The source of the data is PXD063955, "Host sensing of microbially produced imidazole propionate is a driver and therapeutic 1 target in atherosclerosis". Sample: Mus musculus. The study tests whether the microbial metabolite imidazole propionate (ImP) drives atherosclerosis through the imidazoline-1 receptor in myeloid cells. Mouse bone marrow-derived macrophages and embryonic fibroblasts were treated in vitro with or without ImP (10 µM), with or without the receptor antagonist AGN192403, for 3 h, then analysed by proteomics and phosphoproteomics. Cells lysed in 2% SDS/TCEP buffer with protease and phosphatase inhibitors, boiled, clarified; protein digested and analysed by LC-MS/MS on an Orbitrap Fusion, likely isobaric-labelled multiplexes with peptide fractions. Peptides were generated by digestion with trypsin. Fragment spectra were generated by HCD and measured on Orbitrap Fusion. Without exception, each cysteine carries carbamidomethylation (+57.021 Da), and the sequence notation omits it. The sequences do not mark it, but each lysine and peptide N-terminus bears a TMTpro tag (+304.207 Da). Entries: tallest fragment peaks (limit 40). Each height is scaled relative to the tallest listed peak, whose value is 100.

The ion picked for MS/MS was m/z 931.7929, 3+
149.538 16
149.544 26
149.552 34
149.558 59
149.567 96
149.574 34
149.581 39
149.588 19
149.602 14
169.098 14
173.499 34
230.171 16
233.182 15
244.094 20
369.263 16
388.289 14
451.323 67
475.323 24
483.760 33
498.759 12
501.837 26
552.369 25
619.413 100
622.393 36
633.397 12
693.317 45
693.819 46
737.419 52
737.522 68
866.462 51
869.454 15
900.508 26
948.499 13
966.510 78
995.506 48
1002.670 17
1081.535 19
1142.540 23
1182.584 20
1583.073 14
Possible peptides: {"GLFDEEM(+15.99)NEILTDPSDDTK": 0.99}
Mass error: +0.3 ppm
From protein: Plectin (Plec, Q9QXS1)
Protein's organism: Mus musculus
Measured neutral mass: 2792.357 Da
Residues the ladder does not order: G1-L2, N8-L11, S15-D17
Interpreted peaks:
451.323  y(1)
475.323  b(2)
483.760  y(6)++
552.369  y(2)
622.393  b(3)
737.419  b(4)
866.462  b(5)
869.454  y(5)
948.499  y(6)-H2O
966.510  y(6)
995.506  b(6)
1081.535  y(7)
1142.540  b(7)
1182.584  y(8)